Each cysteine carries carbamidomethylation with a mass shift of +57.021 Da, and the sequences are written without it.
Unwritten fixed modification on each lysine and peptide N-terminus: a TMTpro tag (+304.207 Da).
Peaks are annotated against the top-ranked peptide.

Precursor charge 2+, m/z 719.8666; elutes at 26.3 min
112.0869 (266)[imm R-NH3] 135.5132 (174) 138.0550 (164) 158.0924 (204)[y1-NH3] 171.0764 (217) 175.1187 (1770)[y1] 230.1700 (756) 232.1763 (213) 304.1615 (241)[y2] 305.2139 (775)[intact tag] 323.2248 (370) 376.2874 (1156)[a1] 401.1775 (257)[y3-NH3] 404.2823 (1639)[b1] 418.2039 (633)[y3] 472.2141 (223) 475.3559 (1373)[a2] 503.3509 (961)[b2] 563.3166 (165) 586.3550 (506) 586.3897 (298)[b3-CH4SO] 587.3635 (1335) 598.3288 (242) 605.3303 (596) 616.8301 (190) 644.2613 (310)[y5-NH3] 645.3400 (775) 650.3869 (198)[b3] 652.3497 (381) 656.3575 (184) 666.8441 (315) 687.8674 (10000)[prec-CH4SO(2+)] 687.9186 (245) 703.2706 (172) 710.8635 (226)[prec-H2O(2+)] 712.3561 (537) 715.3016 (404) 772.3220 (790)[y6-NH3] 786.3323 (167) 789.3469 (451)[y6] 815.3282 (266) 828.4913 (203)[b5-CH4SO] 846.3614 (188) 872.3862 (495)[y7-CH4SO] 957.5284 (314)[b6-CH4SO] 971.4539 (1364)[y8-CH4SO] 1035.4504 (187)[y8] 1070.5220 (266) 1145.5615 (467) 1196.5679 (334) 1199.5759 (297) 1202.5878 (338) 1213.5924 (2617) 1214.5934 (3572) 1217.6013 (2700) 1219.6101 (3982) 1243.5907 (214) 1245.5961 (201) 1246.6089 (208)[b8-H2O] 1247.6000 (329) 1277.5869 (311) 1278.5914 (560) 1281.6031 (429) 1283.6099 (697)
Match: VVM[+15.9949]QNENER [99%]
Elemental formula: C52[13C]7H100N16[15N]2O21S; Cleavages seen: 6 of 8; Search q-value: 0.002; From protein: Unconventional myosin-If (MYO1F, O00160); Protein positions: 197-205; Precursor neutral mass: 1437.719 Da

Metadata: Taxonomy: Homo sapiens. Protease used: trypsin. Instrument: Orbitrap Exploris 480; fragmentation: HCD.